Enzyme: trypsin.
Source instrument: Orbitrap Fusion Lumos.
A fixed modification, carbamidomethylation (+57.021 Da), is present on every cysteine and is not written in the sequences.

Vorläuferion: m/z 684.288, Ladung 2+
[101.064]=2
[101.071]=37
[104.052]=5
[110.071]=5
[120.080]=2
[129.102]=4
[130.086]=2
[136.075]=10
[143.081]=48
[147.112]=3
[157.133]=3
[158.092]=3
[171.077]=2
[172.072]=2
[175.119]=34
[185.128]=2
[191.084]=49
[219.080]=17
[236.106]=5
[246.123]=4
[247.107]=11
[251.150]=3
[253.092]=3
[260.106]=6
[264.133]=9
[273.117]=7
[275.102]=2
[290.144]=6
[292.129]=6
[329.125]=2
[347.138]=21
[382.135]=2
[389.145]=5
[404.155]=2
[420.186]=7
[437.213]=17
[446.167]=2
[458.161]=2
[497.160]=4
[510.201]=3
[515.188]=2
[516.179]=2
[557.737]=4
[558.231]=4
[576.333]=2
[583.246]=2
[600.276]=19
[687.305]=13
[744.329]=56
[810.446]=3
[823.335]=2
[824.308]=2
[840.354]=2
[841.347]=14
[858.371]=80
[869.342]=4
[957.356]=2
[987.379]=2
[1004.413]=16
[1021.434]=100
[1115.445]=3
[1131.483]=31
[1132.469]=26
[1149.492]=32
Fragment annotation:
175.12,y1
290.14,y2
437.21,y3
600.28,y4
687.31,y5
744.33,y6
858.37,y7
1021.43,y8
1149.49,y9
219.08,b2
347.14,b3
510.20,b4
158.09,y1-NH3
273.12,y2-NH3
420.19,y3-NH3
583.25,y4-NH3
840.35,y7-H2O
841.35,y7-NH3
1004.41,y8-NH3
1131.48,y9-H2O
1132.47,y9-NH3
329.13,b3-H2O
191.08,a2
172.07,internal NG
260.11,internal MQ
264.13,internal QY-CO
292.13,internal QY
101.07,immonium Q
104.05,immonium M
120.08,immonium F
136.08,immonium Y
Likeliest peptide: SMQYNGSYFDR - confident, 99%
Molecular formula: C59H82N16O20S
Explained intensity: 81%
Precursor neutral mass: 1366.561 Da